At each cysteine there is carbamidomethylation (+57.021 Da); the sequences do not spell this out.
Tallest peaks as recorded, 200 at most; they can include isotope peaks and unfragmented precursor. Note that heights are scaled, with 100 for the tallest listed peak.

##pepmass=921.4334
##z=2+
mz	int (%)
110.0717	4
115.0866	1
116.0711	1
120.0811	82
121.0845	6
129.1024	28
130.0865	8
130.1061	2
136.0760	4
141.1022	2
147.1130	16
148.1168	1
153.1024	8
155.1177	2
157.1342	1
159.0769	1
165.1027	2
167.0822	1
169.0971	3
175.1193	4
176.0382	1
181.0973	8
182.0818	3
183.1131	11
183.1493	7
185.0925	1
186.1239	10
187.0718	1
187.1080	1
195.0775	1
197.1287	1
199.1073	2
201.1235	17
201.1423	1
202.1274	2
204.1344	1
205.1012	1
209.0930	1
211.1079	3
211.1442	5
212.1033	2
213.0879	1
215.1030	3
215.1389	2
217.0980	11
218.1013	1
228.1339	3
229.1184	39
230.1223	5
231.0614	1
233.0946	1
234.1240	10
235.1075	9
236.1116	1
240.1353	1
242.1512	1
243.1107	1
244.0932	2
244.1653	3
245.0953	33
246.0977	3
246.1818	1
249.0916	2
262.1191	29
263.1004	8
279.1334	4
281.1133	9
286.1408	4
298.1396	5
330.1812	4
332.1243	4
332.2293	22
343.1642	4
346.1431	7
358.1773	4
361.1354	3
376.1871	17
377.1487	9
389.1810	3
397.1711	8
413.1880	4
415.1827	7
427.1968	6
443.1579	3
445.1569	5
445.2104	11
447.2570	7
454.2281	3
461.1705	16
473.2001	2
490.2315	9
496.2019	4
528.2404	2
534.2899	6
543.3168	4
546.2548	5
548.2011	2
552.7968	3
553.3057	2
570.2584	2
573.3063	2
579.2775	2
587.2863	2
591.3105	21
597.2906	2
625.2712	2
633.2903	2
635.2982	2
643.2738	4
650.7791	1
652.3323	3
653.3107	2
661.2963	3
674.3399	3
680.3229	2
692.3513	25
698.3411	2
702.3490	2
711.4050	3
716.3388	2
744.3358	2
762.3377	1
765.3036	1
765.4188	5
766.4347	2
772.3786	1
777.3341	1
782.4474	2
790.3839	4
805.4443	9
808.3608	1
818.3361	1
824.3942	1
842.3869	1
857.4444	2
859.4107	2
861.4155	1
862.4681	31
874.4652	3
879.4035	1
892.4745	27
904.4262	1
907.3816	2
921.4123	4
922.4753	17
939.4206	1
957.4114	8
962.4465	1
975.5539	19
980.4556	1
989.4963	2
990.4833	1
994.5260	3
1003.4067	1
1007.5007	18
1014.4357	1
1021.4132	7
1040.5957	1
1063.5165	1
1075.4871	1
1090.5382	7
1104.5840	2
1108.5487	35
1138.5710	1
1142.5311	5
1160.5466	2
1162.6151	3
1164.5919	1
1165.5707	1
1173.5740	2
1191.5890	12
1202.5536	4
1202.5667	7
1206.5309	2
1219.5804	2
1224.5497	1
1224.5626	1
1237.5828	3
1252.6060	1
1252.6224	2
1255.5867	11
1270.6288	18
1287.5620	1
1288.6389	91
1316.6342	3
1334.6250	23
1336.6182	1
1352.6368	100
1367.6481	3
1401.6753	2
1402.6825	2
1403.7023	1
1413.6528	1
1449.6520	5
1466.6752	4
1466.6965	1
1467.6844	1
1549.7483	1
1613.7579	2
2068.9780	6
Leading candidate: LDFNPM(+15.99)TDSLTGSDGKK (prob. 0.99)
Modifications: oxidation on M6 | Elemental formula: C77H124N20O30S | Monoisotopic mass: 1840.8513 Da | Error: +0.5 ppm | Backbone bonds with an ion: 14 of 16 | Order taken from the database: L1-D2, G15-K16
Peak assignments: imm. F (120.0811); imm. F iso1 (121.0845); y(1)-H2O (129.1024); y(1)-NH3 (130.0865); y(1)-H2O iso1 (130.1061); y(1) (147.1130); y(1) iso1 (148.1168); internal TG (159.0769); internal GK (186.1239); internal LT-H2O (197.1287); a(2) (201.1235); a(2) iso1 (202.1274); b(2)-H2O (211.1079); internal NP (212.1033); internal LT (215.1389); b(2) (229.1184); b(2) iso1 (230.1223); internal FN-CO (234.1240); internal DF-CO (235.1075); internal DF-CO iso1 (236.1116); internal PM(+15.99) (245.0953); internal PM(+15.99) iso1 (246.0977); internal M(+15.99)T (249.0916); internal FN (262.1191); internal DF (263.1004); y(3) (332.2293); internal PM(+15.99)T (346.1431); b(3)-H2O (358.1773); internal TGSD (361.1354); b(3) (376.1871); internal DFN (377.1487); y(4) (447.2570); internal PM(+15.99)TD (461.1705); b(4)-NH3 (473.2001); b(4) (490.2315); y(5) (534.2899); internal PM(+15.99)TDS (548.2011); b(5)-NH3 (570.2584); b(5) (587.2863); y(6) (591.3105); y(7) (692.3513); y(8) (805.4443); b(7)-NH3 (818.3361); y(9)-H2O (874.4652); y(9) (892.4745); y(10)-H2O (989.4963); y(10)-NH3 (990.4833); y(10) (1007.5007); y(11)-H2O (1090.5382); y(11) (1108.5487); y(12)-CH4SO (1191.5890); y(12)-H2O (1237.5828); y(12) (1255.5867); y(13)-CH4SO (1288.6389); y(13)-H2O (1334.6250); y(13) (1352.6368); y(14)-CH4SO (1402.6825); y(14)-NH3 (1449.6520); y(14) (1466.6752); y(14) iso1 (1467.6844); y(15)-CH4SO (1549.7483); y(15) (1613.7579)

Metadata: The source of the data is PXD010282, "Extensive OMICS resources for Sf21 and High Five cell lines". The study covers Spodoptera frugiperda and Trichoplusia ni. Recorded for this sample: strain: Sf21; material: cells; extract: tryptic peptides, high pH reversed-phase prefractionated; method: MaxQuant Andromeda peak list, HCD FTMS. Digestion: trypsin. Processing: isotope clusters collapsed and converted to charge 1; other peaks left as measured.